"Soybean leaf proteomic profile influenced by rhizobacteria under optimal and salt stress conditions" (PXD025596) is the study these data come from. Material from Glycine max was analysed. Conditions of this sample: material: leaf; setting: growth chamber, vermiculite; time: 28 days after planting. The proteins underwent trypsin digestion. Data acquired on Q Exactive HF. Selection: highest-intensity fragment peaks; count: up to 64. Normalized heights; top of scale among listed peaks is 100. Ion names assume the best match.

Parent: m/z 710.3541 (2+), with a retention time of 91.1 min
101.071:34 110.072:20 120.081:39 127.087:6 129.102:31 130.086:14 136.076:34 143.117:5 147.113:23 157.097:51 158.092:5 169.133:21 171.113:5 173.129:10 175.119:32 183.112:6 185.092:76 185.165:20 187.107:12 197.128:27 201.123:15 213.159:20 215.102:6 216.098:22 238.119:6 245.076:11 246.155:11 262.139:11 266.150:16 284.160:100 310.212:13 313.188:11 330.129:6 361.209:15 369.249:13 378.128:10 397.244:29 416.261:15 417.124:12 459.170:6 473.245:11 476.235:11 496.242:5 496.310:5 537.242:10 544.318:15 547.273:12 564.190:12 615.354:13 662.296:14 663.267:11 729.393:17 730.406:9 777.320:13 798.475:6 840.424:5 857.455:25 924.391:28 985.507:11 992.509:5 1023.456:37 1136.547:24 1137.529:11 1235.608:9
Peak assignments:
147.113,y1
262.139,y2
361.209,y3
476.235,y4
547.273,y5
662.296,y6
777.320,y7
924.391,y8
1023.456,y9
1136.547,y10
1235.608,y11
185.092,b2
284.160,b3
397.244,b4
496.310,b5
129.102,y1-18
130.086,y1-17
266.150,b3-18
157.097,a2
369.249,a4
169.133,int(PV-28)
185.165,int(VI-28)
187.107,int(DV-28)
197.128,int(PV)
213.159,int(VI)
215.102,int(DV)
310.212,int(PVI)
330.129,int(DVD)
378.128,int(FDD)
417.124,int(DDAD)
120.081,imm(F)
Best candidate: SPVIVFDDADVDK
Confidence in the match: very strong
Molecular formula: C63H98N14O23 | Bond coverage: 11 of 12 | Measured neutral mass: 1418.694 Da | Residues whose order the peaks leave open: S1-P2